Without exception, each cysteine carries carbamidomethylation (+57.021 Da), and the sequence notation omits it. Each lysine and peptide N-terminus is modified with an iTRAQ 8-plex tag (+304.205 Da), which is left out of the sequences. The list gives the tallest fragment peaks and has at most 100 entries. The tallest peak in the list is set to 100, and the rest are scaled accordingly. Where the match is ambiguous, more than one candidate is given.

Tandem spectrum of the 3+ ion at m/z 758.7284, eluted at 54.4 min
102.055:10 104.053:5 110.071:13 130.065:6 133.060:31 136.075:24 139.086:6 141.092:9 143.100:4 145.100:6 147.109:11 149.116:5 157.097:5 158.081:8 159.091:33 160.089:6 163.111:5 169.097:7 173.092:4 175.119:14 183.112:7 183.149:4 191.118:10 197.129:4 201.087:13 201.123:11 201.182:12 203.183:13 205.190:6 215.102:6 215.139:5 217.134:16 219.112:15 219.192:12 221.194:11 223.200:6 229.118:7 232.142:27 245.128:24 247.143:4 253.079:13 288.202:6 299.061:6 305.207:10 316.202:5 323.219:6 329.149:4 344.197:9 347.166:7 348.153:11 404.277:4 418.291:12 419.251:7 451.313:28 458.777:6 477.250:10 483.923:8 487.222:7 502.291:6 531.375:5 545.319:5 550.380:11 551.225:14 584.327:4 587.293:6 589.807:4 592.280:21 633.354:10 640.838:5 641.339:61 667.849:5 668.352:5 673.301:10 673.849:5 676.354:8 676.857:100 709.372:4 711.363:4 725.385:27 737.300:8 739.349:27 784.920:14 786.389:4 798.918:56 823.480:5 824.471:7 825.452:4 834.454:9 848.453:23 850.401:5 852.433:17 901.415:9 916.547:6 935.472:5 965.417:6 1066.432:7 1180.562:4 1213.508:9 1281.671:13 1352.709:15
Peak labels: 676.857 is b(10)²⁺, 641.339 is b(9)²⁺, 798.918 is b(12)²⁺, 133.060 is y(1), 725.385 is b(11)²⁺, 136.075 is imm(Y), 848.453 is b(13)²⁺, 1352.709 is b(10), 1281.671 is b(9), 348.153 is internal FAE, 102.055 is imm(E), 633.354 is b(3), 344.197 is internal PFV, 458.777 is b(6)²⁺, 215.102 is y(2)-NH3, 502.291 is b(7)²⁺, 916.547 is b(6), 668.352 is b(10)-H2O²⁺ 13C, 667.849 is b(10)-H2O²⁺
Suggested sequence: RGDIGLSYDAPFVFAEVN
Reliability: 0.99
Mods: only the fixed ones; Molecular formula: C97[13C]7H156N25[15N]O31; Theoretical neutral mass: 2273.1635 Da; Mass error: -0.1 ppm; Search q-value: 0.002; Observed mass: 2273.163 Da; Termini: one end was not made by the enzyme

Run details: Sample origin: Penaeus vannamei. The sample: material: hepatopancreas; treatment: white spot syndrome virus infection; time: 12 h post infection. The proteins had been digested by trypsin. Acquisition was done on Q Exactive HF.